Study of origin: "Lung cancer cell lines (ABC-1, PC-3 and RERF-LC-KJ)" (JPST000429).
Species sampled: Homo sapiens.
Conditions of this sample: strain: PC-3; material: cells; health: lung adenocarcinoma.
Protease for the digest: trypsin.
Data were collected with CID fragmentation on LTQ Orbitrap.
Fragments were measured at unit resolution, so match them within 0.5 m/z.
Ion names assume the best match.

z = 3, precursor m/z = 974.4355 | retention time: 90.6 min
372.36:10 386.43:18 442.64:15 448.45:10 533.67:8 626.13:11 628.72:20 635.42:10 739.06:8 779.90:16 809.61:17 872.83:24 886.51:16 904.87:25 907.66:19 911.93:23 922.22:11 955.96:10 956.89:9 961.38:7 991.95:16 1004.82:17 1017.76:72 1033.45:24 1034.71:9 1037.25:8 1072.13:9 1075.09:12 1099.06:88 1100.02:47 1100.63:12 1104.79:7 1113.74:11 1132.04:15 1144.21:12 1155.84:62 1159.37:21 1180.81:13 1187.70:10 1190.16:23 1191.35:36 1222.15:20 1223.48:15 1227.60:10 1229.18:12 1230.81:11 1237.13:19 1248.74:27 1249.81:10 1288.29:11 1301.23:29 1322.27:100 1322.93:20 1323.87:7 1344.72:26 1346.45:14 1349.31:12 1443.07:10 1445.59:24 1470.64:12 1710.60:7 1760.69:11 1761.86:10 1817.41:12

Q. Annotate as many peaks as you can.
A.
y7+	886.51
y8+	1033.45
y12++	739.06
y17++	1017.76
y18++	1099.06
y19++	1155.84
y20++	1191.35
y21++	1248.74
y22++	1322.27
b11+	1346.45
b12+	1445.59
b21++	1301.23
b22++	1344.72
b20-H2O++	1227.60

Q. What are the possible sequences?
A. MFFDALYDEDVVKEDAFYSWESSK (very high, 99%)

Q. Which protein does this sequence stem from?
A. Eukaryotic translation initiation factor 4 gamma 1 (EIF4G1, Q04637), residues 1544 to 1567.

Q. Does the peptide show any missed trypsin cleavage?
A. 1 altogether: after K13.